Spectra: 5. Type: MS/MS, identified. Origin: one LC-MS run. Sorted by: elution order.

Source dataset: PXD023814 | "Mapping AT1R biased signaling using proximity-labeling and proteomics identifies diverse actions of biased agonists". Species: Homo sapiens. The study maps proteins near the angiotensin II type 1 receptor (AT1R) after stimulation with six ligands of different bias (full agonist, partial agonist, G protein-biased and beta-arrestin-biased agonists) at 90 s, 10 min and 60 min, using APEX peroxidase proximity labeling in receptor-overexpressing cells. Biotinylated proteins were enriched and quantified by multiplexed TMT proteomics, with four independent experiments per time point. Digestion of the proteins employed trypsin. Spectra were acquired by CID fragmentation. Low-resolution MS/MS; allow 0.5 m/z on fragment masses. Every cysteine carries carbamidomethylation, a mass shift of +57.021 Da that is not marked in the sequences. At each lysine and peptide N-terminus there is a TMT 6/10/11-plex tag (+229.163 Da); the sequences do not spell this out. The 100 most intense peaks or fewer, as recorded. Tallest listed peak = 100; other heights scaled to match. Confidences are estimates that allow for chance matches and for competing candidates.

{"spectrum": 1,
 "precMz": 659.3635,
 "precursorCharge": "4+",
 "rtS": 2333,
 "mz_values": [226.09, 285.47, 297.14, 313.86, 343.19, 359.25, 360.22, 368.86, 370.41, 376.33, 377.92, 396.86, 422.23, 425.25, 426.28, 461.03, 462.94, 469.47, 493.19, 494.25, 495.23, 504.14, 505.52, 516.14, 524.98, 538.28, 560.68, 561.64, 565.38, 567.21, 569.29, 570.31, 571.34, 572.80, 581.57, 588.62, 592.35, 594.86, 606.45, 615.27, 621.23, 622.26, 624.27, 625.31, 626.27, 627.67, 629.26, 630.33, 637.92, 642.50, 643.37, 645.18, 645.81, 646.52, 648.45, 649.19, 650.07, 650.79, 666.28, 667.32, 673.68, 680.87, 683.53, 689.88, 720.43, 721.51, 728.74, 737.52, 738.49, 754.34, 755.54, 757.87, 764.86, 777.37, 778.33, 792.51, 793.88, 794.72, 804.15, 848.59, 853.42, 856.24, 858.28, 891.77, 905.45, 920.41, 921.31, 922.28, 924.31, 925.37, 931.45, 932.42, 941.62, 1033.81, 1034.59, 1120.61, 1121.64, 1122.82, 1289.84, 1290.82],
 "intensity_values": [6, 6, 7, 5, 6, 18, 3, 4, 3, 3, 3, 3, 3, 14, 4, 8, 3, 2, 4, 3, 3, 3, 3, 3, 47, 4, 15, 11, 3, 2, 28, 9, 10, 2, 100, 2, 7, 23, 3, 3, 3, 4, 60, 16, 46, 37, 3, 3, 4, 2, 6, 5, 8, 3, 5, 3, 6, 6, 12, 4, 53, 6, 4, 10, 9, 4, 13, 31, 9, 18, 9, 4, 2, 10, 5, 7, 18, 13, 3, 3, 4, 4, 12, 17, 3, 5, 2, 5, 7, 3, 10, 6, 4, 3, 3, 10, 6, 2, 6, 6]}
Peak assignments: 343.19 (y3), 359.25 (b1), 360.22 (b1 iso1), 524.98 (b8++), 560.68 (y11++), 569.29 (y5), 570.31 (y5 iso1), 581.57 (b9++), 624.27 (b4), 625.31 (b4 iso1), 626.27 (y6), 673.68 (y13++), 737.52 (y14++), 754.34 (y7), 757.87 (b12++), 792.51 (b6), 793.88 (y15++), 853.42 (y8), 858.28 (y16++), 891.77 (b15++), 920.41 (b7), 921.31 (b7 iso1), 1120.61 (y11), 1121.64 (y11 iso1)
Candidate: EPPAPAQQLQPQPVAVQGPEPAR
Confidence: very high, 99%
Species: Homo sapiens

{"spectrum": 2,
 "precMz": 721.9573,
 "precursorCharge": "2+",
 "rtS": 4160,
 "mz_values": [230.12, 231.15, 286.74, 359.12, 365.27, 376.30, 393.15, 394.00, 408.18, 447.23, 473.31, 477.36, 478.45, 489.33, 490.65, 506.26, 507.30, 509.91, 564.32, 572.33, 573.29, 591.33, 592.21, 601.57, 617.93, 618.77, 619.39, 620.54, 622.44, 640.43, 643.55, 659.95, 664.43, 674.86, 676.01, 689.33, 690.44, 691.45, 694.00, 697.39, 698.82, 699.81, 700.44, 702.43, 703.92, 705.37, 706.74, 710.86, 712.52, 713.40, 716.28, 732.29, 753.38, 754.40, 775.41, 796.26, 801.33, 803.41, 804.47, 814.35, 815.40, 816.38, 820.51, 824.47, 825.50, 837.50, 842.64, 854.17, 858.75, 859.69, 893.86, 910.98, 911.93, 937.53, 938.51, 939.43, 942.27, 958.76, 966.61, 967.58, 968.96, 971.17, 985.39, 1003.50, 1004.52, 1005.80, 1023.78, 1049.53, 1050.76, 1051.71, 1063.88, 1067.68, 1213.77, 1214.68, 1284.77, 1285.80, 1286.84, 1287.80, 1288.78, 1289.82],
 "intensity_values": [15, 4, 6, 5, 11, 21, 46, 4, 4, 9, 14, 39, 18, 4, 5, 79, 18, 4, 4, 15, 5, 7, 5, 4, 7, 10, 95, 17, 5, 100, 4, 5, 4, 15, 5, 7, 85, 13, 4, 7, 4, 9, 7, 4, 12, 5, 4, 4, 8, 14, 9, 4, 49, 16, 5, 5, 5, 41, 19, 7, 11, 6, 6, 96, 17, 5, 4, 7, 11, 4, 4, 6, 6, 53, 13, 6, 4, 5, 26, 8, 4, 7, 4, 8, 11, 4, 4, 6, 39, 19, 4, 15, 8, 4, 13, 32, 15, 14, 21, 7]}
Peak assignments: 365.27 (a1), 376.30 (y1), 393.15 (b1), 394.00 (b1 iso1), 477.36 (y2), 506.26 (b2), 507.30 (b2 iso1), 591.33 (a3), 619.39 (b3), 620.54 (b3 iso1), 622.44 (y3-H2O), 640.43 (y3), 690.44 (b4), 691.45 (b4 iso1), 753.38 (y4), 754.40 (y4 iso1), 803.41 (b5), 804.47 (b5 iso1), 824.47 (y5), 825.50 (y5 iso1), 937.53 (y6), 938.51 (y6 iso1), 966.61 (b6), 967.58 (b6 iso1), 1049.53 (b7-H2O), 1050.76 (y7), 1051.71 (y7 iso1), 1067.68 (b7)
Candidate: YLIALYTK
Confidence: very high, 99%
Species: Homo sapiens

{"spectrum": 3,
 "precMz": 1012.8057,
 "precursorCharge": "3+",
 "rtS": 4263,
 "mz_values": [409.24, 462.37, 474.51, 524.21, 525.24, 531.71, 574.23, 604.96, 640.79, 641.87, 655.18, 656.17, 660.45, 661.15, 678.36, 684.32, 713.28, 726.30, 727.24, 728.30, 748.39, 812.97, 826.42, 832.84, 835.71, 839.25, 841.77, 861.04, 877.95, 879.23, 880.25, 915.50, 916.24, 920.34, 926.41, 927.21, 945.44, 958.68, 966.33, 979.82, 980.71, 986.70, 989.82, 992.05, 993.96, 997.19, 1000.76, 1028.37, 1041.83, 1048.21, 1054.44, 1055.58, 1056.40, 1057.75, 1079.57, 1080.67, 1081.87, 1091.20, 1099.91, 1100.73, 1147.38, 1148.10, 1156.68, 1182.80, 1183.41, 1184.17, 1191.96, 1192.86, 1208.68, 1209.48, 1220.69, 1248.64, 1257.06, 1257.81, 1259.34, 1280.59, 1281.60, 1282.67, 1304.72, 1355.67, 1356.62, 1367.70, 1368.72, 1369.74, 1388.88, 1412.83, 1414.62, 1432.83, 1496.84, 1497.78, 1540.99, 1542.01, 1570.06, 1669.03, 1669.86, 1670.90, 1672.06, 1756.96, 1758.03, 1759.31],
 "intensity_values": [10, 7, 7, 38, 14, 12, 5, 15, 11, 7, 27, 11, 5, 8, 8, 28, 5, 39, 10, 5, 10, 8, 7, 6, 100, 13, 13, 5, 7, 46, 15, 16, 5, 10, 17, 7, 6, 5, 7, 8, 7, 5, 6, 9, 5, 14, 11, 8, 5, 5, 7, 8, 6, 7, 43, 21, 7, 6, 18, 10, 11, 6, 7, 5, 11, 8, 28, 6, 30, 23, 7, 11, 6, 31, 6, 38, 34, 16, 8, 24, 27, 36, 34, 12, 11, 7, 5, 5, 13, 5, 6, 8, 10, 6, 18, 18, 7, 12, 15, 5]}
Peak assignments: 409.24 (y3), 524.21 (y4), 525.24 (y4 iso1), 574.23 (b3), 604.96 (b9++), 640.79 (y11++), 655.18 (y5), 656.17 (y5 iso1), 678.36 (b10++), 684.32 (y12++), 726.30 (y6), 727.24 (y6 iso1), 748.39 (b5), 812.97 (y14++), 826.42 (b13-H2O++), 835.71 (b13++), 841.77 (y15++), 879.23 (b14++), 926.41 (y8), 966.33 (b7), 992.05 (b16++), 1054.44 (y9), 1079.57 (b8 or y19++), 1099.91 (b18++), 1183.41 (y10), 1191.96 (b20++), 1208.68 (b9), 1257.06 (b21++), 1280.59 (y11), 1281.60 (y11 iso1), 1355.67 (b10), 1367.70 (y12), 1368.72 (y12 iso1), 1669.86 (b13), 1670.90 (b13 iso1)
Candidate: SEQSSMSIEFGQESPEQSLAMDFSR
Confidence: very high, 99%
Species: Homo sapiens

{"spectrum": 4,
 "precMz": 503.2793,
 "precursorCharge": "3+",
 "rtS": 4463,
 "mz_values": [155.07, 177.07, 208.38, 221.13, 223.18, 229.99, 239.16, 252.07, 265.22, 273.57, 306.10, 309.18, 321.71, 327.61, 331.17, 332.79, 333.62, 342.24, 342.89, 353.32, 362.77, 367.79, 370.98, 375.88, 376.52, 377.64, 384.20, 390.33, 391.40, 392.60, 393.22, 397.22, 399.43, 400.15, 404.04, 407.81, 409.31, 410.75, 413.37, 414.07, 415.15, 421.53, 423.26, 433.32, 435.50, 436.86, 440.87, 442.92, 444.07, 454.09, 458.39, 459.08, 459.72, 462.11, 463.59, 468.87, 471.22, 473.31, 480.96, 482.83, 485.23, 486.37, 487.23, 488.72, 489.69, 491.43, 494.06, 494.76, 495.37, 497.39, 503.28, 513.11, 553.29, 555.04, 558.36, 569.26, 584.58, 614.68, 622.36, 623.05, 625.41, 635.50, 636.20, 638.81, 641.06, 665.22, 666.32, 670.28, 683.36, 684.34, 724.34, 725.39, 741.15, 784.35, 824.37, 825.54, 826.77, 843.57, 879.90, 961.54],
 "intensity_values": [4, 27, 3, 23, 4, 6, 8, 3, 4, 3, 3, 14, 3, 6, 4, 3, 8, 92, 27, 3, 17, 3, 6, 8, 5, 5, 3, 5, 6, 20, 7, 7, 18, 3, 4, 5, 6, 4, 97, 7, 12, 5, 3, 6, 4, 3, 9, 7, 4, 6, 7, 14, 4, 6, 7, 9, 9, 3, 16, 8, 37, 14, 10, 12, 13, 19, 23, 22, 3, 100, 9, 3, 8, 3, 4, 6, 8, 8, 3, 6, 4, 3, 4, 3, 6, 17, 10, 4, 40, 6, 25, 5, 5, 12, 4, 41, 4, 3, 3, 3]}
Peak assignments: 342.24 (y5++), 392.60 (y6++), 413.37 (b5++), 485.23 (y3), 486.37 (y3 iso1), 497.39 (precursor-H2O+++), 569.26 (y4-NH3), 625.41 (b3), 683.36 (y5), 684.34 (y5 iso1), 724.34 (b4), 725.39 (b4 iso1), 784.35 (y6), 825.54 (b5)
Candidate: FTFVTPTFYR
Confidence: high, 90%
Species: Homo sapiens

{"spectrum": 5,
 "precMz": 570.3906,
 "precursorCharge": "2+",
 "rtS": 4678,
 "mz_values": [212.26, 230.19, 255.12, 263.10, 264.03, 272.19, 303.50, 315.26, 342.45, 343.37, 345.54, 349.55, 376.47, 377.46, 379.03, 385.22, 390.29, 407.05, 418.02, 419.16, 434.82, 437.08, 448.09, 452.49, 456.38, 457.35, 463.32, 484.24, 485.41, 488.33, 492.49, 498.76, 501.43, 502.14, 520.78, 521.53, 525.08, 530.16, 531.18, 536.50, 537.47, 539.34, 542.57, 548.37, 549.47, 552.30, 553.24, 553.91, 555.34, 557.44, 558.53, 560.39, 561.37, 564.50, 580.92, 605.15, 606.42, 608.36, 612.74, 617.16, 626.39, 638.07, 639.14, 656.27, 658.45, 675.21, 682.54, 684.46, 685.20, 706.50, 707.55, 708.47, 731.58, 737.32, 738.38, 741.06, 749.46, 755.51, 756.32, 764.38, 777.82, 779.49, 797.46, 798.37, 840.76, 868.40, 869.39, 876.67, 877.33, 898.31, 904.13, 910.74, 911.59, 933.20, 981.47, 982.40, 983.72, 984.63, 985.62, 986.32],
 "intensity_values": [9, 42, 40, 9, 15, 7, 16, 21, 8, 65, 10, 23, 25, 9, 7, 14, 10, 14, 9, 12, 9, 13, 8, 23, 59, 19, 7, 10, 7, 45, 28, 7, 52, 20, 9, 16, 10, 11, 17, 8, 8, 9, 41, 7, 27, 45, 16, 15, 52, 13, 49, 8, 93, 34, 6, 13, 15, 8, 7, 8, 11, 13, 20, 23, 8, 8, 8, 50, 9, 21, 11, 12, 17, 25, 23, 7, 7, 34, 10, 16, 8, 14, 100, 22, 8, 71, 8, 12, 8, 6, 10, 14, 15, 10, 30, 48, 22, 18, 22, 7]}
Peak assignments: 272.19 (y2), 315.26 (a1), 343.37 (b1), 385.22 (y3), 456.38 (b2), 457.35 (b2 iso1), 484.24 (y4), 561.37 (precursor-H2O++), 684.46 (y6), 755.51 (b5), 756.32 (b5 iso1), 797.46 (y7), 798.37 (y7 iso1)
Candidate: LLLSVLPR
Confidence: high, 90%
Species: Homo sapiens